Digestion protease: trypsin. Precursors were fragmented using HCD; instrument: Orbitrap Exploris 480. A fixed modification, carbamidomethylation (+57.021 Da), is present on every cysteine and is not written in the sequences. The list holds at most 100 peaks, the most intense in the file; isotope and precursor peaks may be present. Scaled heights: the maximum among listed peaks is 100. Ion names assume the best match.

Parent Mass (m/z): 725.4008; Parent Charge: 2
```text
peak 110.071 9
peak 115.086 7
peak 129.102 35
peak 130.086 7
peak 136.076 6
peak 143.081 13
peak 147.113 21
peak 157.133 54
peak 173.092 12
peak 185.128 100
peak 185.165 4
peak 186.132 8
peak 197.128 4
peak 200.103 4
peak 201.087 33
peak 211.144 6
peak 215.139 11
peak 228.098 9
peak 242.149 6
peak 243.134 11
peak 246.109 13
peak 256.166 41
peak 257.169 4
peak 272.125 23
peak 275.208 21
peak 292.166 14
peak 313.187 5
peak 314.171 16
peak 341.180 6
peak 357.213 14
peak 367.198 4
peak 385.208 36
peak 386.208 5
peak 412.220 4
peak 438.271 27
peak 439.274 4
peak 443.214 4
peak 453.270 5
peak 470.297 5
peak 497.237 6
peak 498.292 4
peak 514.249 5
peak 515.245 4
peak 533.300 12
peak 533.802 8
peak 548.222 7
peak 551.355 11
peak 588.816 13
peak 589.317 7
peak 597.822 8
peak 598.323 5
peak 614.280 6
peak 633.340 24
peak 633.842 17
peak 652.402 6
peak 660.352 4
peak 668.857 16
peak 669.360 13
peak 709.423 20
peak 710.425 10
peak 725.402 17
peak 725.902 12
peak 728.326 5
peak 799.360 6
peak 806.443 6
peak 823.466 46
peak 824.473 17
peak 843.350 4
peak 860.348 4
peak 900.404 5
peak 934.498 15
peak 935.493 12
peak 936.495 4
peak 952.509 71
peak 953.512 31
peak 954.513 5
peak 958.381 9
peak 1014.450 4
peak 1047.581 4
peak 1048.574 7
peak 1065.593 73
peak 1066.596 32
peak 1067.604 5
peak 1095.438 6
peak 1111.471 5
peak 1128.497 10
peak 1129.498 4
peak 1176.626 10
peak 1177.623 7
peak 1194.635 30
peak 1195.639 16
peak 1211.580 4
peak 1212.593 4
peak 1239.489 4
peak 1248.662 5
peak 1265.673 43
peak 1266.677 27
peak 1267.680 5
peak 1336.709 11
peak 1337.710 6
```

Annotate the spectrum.
147.11 (y1) | 275.21 (y2) | 438.27 (y3) | 551.36 (y4) | 652.40 (y5) | 709.42 (y6) | 823.47 (y7) | 952.51 (y8) | 1065.59 (y9) | 533.30 (y9++) | 1194.64 (y10) | 597.82 (y10++) | 1265.67 (y11) | 633.34 (y11++) | 1336.71 (y12) | 668.86 (y12++) | 185.13 (b2) | 256.17 (b3) | 385.21 (b4) | 498.29 (b5) | 129.10 (y1-H2O) | 130.09 (y1-NH3) | 806.44 (y7-NH3) | 934.50 (y8-H2O) | 1047.58 (y9-H2O) | 1048.57 (y9-NH3) | 1176.63 (y10-H2O) | 588.82 (y10-H2O++) | 367.20 (b4-H2O) | 157.13 (a2) | 357.21 (a4) | 470.30 (a5) | 725.40 (p++) | 115.09 (AA-CO internal) | 143.08 (AA internal) | 173.09 (AE-CO internal) | 197.13 (TL-H2O internal) | 201.09 (AE internal) | 215.14 (TL internal) | 243.13 (EL internal) | 272.13 (AAE internal) | 292.17 (YK internal) | 314.17 (AEL internal) | 443.21 (AELE internal) | 136.08 (immonium Y) | 186.13 (b2 13C) | 257.17 (b3 13C) | 386.21 (b4 13C) | 439.27 (y3 13C) | 533.80 (y9++ 13C) | 589.32 (y10-H2O++ 13C) | 598.32 (y10++ 13C) | 633.84 (y11++ 13C) | 669.36 (y12++ 13C) | 710.43 (y6 13C) | 725.90 (p++ 13C) | 824.47 (y7 13C) | 935.49 (y8-H2O 13C) | 936.50 (y8-H2O 13C2) | 953.51 (y8 13C) | 954.51 (y8 13C2) | 1066.60 (y9 13C) | 1067.60 (y9 13C2) | 1177.62 (y10-H2O 13C) | 1195.64 (y10 13C) | 1266.68 (y11 13C) | 1267.68 (y11 13C2) | 1337.71 (y12 13C)

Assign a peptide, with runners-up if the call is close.
  LAAELENGTLYKK - almost certain, 99%

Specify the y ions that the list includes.
y1, y2, y3, y4, y5, y6, y7, y8, y9, y10, y11 and y12.